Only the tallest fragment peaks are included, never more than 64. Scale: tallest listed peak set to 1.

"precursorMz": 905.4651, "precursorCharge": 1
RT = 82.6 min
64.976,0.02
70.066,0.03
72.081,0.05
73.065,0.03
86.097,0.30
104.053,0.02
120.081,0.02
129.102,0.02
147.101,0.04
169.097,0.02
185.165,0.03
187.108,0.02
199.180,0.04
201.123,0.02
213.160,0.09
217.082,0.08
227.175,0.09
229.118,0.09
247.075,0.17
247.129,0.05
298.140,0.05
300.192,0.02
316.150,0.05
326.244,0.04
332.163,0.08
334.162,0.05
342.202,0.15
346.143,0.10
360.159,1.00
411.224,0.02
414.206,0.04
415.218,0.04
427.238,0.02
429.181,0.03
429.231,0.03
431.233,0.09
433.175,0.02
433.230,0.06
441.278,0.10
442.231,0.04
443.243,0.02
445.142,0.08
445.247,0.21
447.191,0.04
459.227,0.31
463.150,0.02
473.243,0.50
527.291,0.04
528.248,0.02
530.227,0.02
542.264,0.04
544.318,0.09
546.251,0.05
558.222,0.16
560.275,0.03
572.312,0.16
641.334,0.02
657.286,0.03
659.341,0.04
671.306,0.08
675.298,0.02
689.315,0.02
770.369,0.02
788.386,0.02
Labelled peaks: 247.129 is y2 +EV; 334.162 is y3 +S; 433.230 is y4 +V; 247.075 is b2 +MD; 360.159 is b3 +I; 473.243 is b4 +I; 572.312 is b5 +V; 659.341 is b6 +S; 788.386 is b7 +E; 229.118 is y2-H2O; 316.150 is y3-H2O; 415.218 is y4-H2O; 641.334 is b6-H2O; 770.369 is b7-H2O; 332.163 is a3; 445.247 is a4; 544.318 is a5; 169.097 is internal VS-H2O; 185.165 is internal IV-CO; 187.108 is internal VS; 199.180 is internal II-CO; 213.160 is internal IV; 217.082 is internal SE; 227.175 is internal II; 300.192 is internal IVS; 326.244 is internal IIV; 342.202 is internal DII; 429.231 is internal IVSE; 72.081 is Imm-V; 86.097 is Imm-L/I; 104.053 is Imm-M
Suggested sequence: MDIIVSEV, near certain
PTMs: none
Precursor error: +0.3 ppm
Intensity explained: 68%
Cleavages seen: 6 of 7
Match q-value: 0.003
Taxon: Homo sapiens
Observed mass: 904.458 Da
Order not fixed by the main ion series: M1-D2

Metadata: Source species: Homo sapiens. These are peptides measured without any protease digest. Peptides were fragmented with HCD and the spectra were recorded on Q Exactive.